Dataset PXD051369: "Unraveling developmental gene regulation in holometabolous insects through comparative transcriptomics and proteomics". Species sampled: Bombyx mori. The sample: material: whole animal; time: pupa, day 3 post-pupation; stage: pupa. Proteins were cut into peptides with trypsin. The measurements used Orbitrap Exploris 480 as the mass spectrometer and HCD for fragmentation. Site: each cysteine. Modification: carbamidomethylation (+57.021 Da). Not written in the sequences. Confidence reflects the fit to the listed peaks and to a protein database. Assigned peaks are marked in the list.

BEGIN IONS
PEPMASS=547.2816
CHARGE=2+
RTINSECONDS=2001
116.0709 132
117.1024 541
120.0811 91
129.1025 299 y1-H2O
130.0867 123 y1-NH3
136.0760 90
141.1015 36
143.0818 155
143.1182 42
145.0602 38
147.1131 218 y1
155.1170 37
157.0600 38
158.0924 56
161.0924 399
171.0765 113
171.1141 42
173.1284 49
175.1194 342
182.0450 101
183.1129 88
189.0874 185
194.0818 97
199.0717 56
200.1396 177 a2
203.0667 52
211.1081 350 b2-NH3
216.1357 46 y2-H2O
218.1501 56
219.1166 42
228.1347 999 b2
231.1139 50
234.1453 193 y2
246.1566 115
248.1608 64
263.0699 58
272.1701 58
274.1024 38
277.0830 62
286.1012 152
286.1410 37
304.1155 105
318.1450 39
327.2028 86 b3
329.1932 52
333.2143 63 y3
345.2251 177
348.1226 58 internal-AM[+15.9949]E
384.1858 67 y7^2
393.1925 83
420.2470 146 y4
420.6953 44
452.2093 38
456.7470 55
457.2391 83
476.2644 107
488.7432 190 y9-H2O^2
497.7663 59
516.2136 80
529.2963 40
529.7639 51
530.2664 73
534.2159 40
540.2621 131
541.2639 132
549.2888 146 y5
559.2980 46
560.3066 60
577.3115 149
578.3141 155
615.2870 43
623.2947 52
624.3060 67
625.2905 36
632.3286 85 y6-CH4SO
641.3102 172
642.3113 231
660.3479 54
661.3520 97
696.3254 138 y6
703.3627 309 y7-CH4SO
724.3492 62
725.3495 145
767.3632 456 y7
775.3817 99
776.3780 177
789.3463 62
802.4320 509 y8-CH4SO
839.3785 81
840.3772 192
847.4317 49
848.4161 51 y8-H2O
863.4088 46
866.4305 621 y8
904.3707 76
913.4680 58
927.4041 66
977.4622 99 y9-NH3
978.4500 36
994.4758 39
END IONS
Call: VQVAM[+15.9949]ESVSK - confident
PTMs: oxidation on M5
Elemental formula: C45H80N12O17S
Calculated monoisotopic mass: 1092.5485 Da
Explained intensity: 43%
Protein: Vitellogenin domain-containing protein (A0A8R2AMY0)
Location: 869-878
Taxon: Bombyx mori
Probable co-eluting peptide: TSDM[+15.9949]TFM[+15.9949]AR, 2+, precursor 546.23. Ions: 175.1194 y1, 189.0874 b2, 246.1566 y2, 304.1155 b3, 393.1925 y3, 540.2621 y4, 641.3102 y5